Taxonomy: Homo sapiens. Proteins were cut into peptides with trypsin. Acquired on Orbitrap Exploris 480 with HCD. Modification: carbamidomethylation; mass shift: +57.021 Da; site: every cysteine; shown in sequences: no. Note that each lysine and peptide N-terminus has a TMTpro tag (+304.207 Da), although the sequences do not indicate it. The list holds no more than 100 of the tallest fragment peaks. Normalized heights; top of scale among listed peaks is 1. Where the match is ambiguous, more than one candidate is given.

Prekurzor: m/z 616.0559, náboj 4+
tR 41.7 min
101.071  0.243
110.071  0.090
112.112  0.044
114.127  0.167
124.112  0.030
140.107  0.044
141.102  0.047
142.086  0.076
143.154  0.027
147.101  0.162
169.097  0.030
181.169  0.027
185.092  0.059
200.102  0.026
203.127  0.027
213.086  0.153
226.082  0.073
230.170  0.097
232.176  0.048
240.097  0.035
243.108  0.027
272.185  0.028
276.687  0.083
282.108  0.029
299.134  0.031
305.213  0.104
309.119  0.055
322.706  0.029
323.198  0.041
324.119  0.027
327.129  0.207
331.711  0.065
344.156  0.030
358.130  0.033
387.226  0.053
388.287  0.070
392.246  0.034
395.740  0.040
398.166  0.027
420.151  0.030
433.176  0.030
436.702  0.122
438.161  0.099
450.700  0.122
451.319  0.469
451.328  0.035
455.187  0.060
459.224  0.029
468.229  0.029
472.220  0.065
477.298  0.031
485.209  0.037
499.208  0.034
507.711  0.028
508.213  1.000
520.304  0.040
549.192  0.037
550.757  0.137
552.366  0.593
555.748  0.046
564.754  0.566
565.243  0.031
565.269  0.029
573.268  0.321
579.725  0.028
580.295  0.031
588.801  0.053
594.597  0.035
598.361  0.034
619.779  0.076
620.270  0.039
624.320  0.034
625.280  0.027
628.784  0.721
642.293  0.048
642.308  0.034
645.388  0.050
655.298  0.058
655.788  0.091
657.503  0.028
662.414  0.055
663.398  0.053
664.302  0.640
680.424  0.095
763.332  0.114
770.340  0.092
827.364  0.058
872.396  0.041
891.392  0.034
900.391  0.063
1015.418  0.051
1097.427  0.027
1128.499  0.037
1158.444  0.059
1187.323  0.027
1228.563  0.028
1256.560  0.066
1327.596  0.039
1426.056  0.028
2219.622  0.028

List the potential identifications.
SQY(ph)HDLQAPDNQQTK (99%)

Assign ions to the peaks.
508.21 (b5^2) | 628.78 (b7^2) | 664.30 (b8^2) | 552.37 (y2) | 564.75 (b6^2) | 451.32 (y1) | 101.07 (imm. Q) | 327.13 (int(PDN)) | 213.09 (int(PD)) | 450.70 (b4^2) | 763.33 (b3) | 305.21 (cleaved tag) | 680.42 (y3) | 770.34 (b10^2) | 655.79 (b8-17^2) | 110.07 (imm. H) | 276.69 (y2^2) | 619.78 (b7-18^2) | 1256.56 (b7) | 331.71 (y3-18^2) | 900.39 (b4) | 455.19 (int(PDNQ)) | 185.09 (int(PD-28)) | 827.36 (b11^2) | 655.30 (b8-18^2) | 662.41 (y3-18) | 663.40 (y3-17) | 1015.42 (b5) | 141.10 (int(AP-28)) | 555.75 (b6-18^2) | 872.40 (a4) | 395.74 (y4-18^2) | 520.30 (b2) | 620.27 (b7-17^2) | 1327.60 (b8) | 1128.50 (b6) | 891.39 (b12^2) | 392.25 (b1) | 499.21 (b5-18^2) | 169.10 (int(AP)) | 1228.56 (a7) | 243.11 (int(NQ)) | 398.17 (int(APDN)) | 200.10 (int(QA))

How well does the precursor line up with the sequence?
By calculation the m/z is 616.0556, which means an error of +0.5 ppm.

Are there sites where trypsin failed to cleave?
No site was missed.